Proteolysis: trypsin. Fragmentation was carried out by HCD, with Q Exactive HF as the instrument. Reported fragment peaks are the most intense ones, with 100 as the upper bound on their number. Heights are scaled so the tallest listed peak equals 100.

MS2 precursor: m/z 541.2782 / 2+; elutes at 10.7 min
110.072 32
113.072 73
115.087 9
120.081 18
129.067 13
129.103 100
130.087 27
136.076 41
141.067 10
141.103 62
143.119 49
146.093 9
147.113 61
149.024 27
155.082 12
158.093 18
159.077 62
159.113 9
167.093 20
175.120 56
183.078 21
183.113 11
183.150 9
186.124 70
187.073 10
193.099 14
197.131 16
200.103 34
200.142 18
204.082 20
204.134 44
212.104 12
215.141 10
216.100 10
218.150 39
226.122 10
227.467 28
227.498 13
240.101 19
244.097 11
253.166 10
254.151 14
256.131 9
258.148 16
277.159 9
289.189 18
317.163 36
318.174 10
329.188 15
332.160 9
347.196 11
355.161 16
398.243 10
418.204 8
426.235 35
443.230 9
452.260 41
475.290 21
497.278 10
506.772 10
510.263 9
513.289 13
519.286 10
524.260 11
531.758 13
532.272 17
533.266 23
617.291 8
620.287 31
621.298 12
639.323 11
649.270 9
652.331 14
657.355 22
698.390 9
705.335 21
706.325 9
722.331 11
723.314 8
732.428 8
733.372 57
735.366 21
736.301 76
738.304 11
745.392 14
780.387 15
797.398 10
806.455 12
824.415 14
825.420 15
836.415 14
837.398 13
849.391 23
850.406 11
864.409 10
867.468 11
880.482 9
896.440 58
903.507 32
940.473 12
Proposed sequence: [Carbamidomethyl]-KYLSADEAK
Posterior probability: 80%
Competing matches: K[Carbamidomethyl]YLSADEAK 10%
Matched peaks under the best match:
m/z 129.103: y1-H2O
m/z 186.124: b1
m/z 147.113: y1
m/z 896.440: y8
m/z 733.372: y7
m/z 136.076: Imm-Y
m/z 218.150: y2
m/z 620.287: y6
m/z 130.087: y1-NH3
m/z 533.266: y5
m/z 735.366: b6
m/z 532.272: prec-H2O²⁺
m/z 329.188: y3-H2O
m/z 836.415: a7
m/z 347.196: y3
m/z 864.409: b7
m/z 332.160: b2-NH3